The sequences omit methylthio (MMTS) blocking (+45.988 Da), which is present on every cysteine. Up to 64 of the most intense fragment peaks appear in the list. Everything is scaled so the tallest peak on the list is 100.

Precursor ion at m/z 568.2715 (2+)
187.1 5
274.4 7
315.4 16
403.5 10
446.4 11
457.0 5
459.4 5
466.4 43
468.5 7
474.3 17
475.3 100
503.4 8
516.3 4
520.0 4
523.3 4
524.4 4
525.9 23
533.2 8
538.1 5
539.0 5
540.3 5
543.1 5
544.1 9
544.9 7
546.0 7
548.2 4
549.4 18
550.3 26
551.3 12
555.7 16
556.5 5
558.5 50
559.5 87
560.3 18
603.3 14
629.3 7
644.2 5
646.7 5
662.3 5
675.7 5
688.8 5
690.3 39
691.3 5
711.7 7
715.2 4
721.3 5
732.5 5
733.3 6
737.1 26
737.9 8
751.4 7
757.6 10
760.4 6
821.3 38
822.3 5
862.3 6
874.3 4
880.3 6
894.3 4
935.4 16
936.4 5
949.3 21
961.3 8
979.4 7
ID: SVQMSEAEVR (prob. 99%)
PTMs: none
Monoisotopic mass: 1134.5339 Da
Error: -4.8 ppm
Matched intensity: 53%
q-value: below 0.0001
Neutral mass: 1134.528 Da
Order not shown by the fragments: S1-V2
Marked peaks: 187.1 -> b2 | 315.4 -> b3 | 403.5 -> y3 | 446.4 -> b4 | 466.4 -> y8-H2O++ | 474.3 -> y4 | 475.3 -> y8++ | 533.2 -> b5 | 559.5 -> precursor-H2O++ | 603.3 -> y5 | 644.2 -> b6-H2O | 662.3 -> b6 | 690.3 -> y6 | 691.3 -> y6 M+1 | 715.2 -> b7-H2O | 733.3 -> b7 | 821.3 -> y7 | 822.3 -> y7 M+1 | 862.3 -> b8 | 949.3 -> y8 | 961.3 -> b9

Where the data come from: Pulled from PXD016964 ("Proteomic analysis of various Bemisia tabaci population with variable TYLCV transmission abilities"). The sample material stems from Bemisia tabaci. Experimental condition: material: whole adult insects; medium: cotton seedlings. Digestion was done with trypsin. The data come from LTQ Orbitrap Velos. Fragment tolerance: 0.5 m/z.